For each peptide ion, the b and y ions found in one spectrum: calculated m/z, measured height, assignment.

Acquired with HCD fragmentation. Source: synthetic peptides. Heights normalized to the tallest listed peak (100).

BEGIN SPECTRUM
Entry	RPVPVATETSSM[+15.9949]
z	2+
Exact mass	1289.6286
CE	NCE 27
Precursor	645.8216
- 166.053 100 = y1
- 253.085 96 = y2
- 254.161 10 = b2
- 340.117 37 = y3
- 353.230 40 = b3
- 361.221 2 = b7++
- 425.743 5 = b8++
- 441.165 22 = y4
- 450.282 1 = b4
- 476.267 12 = b9++
- 519.783 2 = b10++
- 549.351 21 = b5
- 563.299 2 = b11++
- 570.208 7 = y5
- 620.388 32 = b6
- 671.255 8 = y6
- 721.436 23 = b7
- 742.292 8 = y7
- 850.478 53 = b8
- 938.414 19 = y9
- 951.526 73 = b9
- 1037.482 3 = y10
- 1038.558 89 = b10
- 1125.590 71 = b11
END SPECTRUM

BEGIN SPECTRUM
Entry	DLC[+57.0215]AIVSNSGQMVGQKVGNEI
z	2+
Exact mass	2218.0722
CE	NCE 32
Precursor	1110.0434
- 132.102 1 = y1
- 229.118 14 = b2
- 261.145 2 = y2
- 389.149 50 = b3
- 460.186 100 = b4
- 531.277 6 = y5
- 573.270 41 = b5
- 659.372 28 = y6
- 672.339 11 = b6
- 759.371 3 = b7
- 787.431 3 = y7
- 844.452 42 = y8
- 943.521 13 = y9
- 960.445 3 = b9
- 1017.467 2 = b10
- 1074.561 7 = y10
- 1259.641 5 = y12
- 1346.673 4 = y13
- 1547.748 5 = y15
- 1646.817 3 = y16
END SPECTRUM

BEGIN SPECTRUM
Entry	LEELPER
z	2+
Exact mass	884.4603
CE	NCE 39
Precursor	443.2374
- 175.119 99 = y1
- 243.134 69 = b2
- 304.162 6 = y2
- 322.174 5 = y5++
- 372.177 11 = b3
- 401.214 100 = y3
- 514.298 73 = y4
- 643.341 100 = y5
- 772.384 60 = y6
END SPECTRUM

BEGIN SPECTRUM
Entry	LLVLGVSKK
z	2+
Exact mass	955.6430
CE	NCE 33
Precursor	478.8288
- 147.113 40 = y1
- 227.175 100 = b2
- 275.208 8 = y2
- 326.244 26 = b3
- 362.240 7 = y3
- 365.745 12 = y7++
- 422.287 12 = y8++
- 461.308 4 = y4
- 518.330 47 = y5
- 631.414 54 = y6
- 730.482 79 = y7
- 843.566 12 = y8
END SPECTRUM

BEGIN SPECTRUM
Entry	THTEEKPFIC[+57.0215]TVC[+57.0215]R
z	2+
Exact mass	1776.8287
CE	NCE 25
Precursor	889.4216
- 239.114 30 = b2
- 340.162 14 = b3
- 469.204 14 = b4
- 598.247 27 = b5
- 695.296 12 = y5
- 726.342 48 = b6
- 770.368 44 = y12++
- 838.898 12 = y13++
- 1052.502 100 = y8
- 1083.547 6 = b9
- 1180.597 19 = y9
- 1309.639 17 = y10
- 1438.682 10 = y11
- 1539.729 16 = y12
END SPECTRUM

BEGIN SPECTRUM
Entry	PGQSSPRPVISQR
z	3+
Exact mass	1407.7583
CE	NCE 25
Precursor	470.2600
- 155.081 15 = b2
- 175.119 4 = y1
- 283.140 11 = b3
- 355.683 3 = b7++
- 370.172 2 = b4
- 390.210 2 = y3
- 428.262 2 = y7++
- 476.788 11 = y8++
- 520.304 11 = y9++
- 563.820 38 = y10++
- 627.849 38 = y11++
- 656.360 100 = y12++
END SPECTRUM

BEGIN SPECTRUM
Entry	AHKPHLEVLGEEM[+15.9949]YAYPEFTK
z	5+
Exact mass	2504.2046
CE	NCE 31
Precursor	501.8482
- 147.113 22 = y1
- 198.118 3 = y3++
- 209.103 31 = b2
- 248.160 15 = y2
- 311.166 35 = y5++
- 337.198 4 = b3
- 342.701 5 = b6++
- 395.229 46 = y3
- 407.222 29 = b7++
- 456.756 85 = b8++
- 496.582 17 = b13+++
- 513.298 27 = b9++
- 524.271 17 = y4
- 541.809 27 = b10++
- 571.310 4 = b5
- 606.330 44 = b11++
- 621.324 100 = y5
- 670.852 44 = b12++
- 744.369 46 = b13++
- 784.388 22 = y6
- 813.437 4 = b7
- 825.901 10 = b14++
- 855.425 11 = y7
- 861.419 5 = b15++
- 1018.488 5 = y8
END SPECTRUM